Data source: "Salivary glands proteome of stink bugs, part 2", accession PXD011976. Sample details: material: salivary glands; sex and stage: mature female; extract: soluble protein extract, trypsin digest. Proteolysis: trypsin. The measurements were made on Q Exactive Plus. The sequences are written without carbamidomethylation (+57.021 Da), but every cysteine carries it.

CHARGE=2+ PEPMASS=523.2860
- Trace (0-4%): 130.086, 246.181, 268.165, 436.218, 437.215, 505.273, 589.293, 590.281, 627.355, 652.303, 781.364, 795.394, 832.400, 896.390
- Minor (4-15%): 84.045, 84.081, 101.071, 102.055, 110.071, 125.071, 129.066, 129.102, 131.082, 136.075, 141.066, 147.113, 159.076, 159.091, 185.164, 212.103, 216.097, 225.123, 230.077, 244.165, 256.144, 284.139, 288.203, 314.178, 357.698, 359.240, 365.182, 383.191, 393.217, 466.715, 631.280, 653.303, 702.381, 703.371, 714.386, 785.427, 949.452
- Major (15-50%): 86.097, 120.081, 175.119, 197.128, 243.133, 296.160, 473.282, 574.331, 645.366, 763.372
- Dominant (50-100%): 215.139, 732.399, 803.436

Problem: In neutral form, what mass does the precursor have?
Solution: 1044.557 Da. Working: subtract the proton mass 1.00728 from the m/z, then multiply by 2.

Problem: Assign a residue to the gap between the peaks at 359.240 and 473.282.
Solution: The step is 114.042; asparagine (N) has residue mass 114.043 and matches it.

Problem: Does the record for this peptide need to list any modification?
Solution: Negative.

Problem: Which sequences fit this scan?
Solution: EIASATNALR
Match confidence: high, 99%
Other contenders: nothing close

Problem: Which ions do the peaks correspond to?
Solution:
175.119	y1+
288.203	y2+
359.240	y3+
473.282	y4+
574.331	y5+
645.366	y6+
732.399	y7+
803.436	y8+
243.133	b2+
627.355	y6-H2O+
714.386	y7-H2O+
357.698	y7-H2O++
785.427	y8-H2O+
393.217	y8-H2O++
225.123	b2-H2O+
296.160	b3-H2O+
383.191	b4-H2O+
102.055	a1+
215.139	a2+
131.082	int AS-CO
141.066	int AS-H2O
159.076	int AS
216.097	int TN
84.045	imm. E-H2O
86.097	imm. L/I

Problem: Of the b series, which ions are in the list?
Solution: b2.